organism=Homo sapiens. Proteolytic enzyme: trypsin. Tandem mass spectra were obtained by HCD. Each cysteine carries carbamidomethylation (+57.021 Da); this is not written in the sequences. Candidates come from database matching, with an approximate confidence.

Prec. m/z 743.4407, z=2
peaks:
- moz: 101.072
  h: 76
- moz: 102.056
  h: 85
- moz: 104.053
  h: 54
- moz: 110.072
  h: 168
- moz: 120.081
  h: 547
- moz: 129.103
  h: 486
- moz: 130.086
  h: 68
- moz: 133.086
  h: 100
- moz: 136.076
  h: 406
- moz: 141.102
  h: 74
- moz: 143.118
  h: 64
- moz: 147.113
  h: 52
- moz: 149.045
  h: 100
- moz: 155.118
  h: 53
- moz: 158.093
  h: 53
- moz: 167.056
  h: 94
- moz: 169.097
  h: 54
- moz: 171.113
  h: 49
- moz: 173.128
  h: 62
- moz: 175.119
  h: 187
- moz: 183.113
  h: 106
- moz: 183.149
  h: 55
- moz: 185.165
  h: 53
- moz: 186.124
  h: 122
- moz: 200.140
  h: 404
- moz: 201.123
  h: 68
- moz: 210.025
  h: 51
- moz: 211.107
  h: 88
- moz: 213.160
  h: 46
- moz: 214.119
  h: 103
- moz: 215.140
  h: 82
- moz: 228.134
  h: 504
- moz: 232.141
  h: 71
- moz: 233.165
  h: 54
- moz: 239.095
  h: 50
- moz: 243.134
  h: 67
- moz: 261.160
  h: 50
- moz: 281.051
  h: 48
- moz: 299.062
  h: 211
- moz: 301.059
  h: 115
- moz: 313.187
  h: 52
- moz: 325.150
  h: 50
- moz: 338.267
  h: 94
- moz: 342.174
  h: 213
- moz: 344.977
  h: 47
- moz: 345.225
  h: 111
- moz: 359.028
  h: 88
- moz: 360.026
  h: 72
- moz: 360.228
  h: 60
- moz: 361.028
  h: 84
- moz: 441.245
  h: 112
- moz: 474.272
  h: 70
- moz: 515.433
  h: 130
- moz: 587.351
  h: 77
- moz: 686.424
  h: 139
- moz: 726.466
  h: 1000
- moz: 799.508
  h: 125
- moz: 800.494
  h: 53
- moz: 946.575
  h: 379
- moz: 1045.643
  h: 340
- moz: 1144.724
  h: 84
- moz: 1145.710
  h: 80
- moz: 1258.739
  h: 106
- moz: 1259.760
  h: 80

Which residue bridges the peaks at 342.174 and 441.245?
It works out to 99.071, which fits valine (V) (residue mass 99.068).

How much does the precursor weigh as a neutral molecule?
In daltons, 1484.867, from (m/z − 1.00728) × 2.

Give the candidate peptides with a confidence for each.
* NLNVVFIVLEIGR (0.99)

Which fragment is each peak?
| m/z | ion |
|---|---|
| 102.056 | E immonium |
| 120.081 | F immonium |
| 143.118 | internal IG-CO |
| 158.093 | y1-NH3 |
| 171.113 | internal IG |
| 175.119 | y1 |
| 185.165 | internal IV-CO |
| 186.124 | internal NV-CO |
| 200.140 | a2 |
| 211.107 | b2-NH3 |
| 213.160 | internal IV |
| 214.119 | internal NV |
| 215.140 | internal LE-CO |
| 228.134 | b2 |
| 232.141 | y2 |
| 233.165 | internal FI-CO |
| 243.134 | internal LE |
| 261.160 | internal FI |
| 313.187 | internal NVV |
| 325.150 | b3-NH3 |
| 342.174 | b3 |
| 345.225 | y3 |
| 360.228 | internal VFI |
| 441.245 | b4 |
| 474.272 | y4 |
| 587.351 | y5 |
| 686.424 | y6 |
| 799.508 | y7 |
| 946.575 | y8 |
| 1045.643 | y9 |
| 1144.724 | y10 |
| 1258.739 | y11 |

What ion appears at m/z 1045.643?
The ion at m/z 1045.643 is y9, corresponding to the last 9 residues (VFIVLEIGR), charge 1+.

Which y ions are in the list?
y1, y2, y3, y4, y5, y6, y7, y8, y9, y10 and y11.

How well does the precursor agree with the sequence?
A theoretical m/z of 743.4430 puts the error at -3.1 ppm.

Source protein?
SOSS complex subunit B2 (NABP1, Q96AH0), residues 20 to 32.